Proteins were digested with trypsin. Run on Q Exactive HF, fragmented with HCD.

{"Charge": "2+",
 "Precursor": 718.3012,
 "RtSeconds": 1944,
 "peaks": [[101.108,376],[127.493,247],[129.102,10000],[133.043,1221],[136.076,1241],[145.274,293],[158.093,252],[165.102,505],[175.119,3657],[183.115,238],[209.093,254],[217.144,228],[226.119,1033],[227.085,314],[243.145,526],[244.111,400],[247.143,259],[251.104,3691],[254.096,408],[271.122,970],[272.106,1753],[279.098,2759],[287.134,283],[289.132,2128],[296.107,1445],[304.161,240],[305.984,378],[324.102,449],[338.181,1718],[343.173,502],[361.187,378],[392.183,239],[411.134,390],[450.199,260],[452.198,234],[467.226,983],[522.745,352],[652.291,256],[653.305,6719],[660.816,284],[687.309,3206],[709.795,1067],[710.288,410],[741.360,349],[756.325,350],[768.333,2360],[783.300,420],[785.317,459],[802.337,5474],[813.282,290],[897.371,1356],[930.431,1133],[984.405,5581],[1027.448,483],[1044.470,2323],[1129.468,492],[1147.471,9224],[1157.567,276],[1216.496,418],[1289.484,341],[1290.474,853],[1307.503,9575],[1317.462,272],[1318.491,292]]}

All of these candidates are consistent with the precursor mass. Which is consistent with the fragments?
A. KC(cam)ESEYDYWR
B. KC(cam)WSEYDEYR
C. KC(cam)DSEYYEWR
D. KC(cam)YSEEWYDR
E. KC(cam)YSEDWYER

E: KC(cam)YSEDWYER.

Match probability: 99%
Ions assigned:
175.119: y_1
304.161: y_2
467.226: y_3
653.305: y_4
768.333: y_5
897.371: y_6
984.405: y_7
1147.471: y_8
1307.503: y_9
289.132: b_2
452.198: b_3
783.300: b_6
158.093: y_1-NH3
287.134: y_2-NH3
450.199: y_3-NH3
1129.468: y_8-H2O
1289.484: y_9-H2O
1290.474: y_9-NH3
271.122: b_2-H2O
272.106: b_2-NH3
101.108: a_1
709.795: parent-NH3 2+
251.104: int(YS)
296.107: int(C(cam)Y-CO)
324.102: int(C(cam)Y)
411.134: int(C(cam)YS)
133.043: immonium C(cam)
136.076: immonium Y